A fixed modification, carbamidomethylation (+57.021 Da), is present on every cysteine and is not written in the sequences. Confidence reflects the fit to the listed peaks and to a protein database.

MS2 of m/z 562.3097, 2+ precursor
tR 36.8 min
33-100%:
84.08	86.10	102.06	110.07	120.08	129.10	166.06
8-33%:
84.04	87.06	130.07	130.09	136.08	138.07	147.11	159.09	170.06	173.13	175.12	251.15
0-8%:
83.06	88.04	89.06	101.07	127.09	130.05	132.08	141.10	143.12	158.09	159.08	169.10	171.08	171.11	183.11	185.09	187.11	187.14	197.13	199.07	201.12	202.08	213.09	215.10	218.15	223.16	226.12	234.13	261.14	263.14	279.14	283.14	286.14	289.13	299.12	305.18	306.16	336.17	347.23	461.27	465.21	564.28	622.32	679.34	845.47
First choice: [+27.9949]-HIGIDVNSIK, highly likely
Mods: formylation on the N-terminus | Calculated mass: 1122.6033 Da | Precursor mass error: +1.4 ppm | Cleavages seen: 7 of 9 | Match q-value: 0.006
Peak labels:
86.10 → immonium L/I
166.06 → b1
110.07 → immonium H
129.10 → y1-H2O
84.08 → immonium K-NH3
147.11 → y1
130.09 → y1-NH3
138.07 → a1
251.15 → a2
87.06 → immonium N
173.13 → int SI-CO
336.17 → b3
143.12 → int IG-CO
279.14 → b2
286.14 → int GID
201.12 → int SI
564.28 → b5
845.47 → y8
187.11 → int DV-CO
171.11 → int IG
347.23 → y3
88.04 → immonium D
202.08 → int NS
183.11 → int SI-H2O
261.14 → b2-H2O
461.27 → y4
215.10 → int DV

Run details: Cleaved with trypsin. Ions fragmented via HCD.